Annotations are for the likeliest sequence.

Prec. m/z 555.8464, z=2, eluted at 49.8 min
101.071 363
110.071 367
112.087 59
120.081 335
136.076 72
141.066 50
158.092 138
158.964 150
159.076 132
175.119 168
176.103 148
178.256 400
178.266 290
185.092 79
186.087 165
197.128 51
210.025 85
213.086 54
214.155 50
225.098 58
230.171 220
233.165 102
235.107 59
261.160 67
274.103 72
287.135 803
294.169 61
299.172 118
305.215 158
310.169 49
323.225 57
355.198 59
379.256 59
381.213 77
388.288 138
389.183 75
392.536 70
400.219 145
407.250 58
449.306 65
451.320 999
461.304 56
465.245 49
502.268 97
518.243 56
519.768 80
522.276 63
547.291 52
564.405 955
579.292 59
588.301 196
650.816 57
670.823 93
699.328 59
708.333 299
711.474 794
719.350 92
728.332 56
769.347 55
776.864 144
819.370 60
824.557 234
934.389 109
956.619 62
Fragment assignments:
451.320,y1
564.405,y2
711.474,y3
824.557,y4
159.076,b2
287.135,b3
400.219,b4
547.291,b5
141.066,b2-H2O
158.092,internal-GQ-CO
186.087,internal-GQ
233.165,internal-LF-CO
261.160,internal-LF
299.172,internal-GQL
101.071,immonium Q
120.081,immonium F
305.215,cleaved tag
Matches:
1. TGQLFLK(tmtpro) (0.95)
Theoretical neutral mass: 1109.6769 Da | Precursor error: +1.2 ppm | Share of listed intensity explained: 53% | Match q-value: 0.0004 | Residues the ladder does not order: T1-G2

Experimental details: Taxon: Mus musculus. Recorded for this sample: material: heart. The digesting enzyme was trypsin. Tandem mass spectra were obtained on Orbitrap Fusion Lumos by means of HCD fragmentation.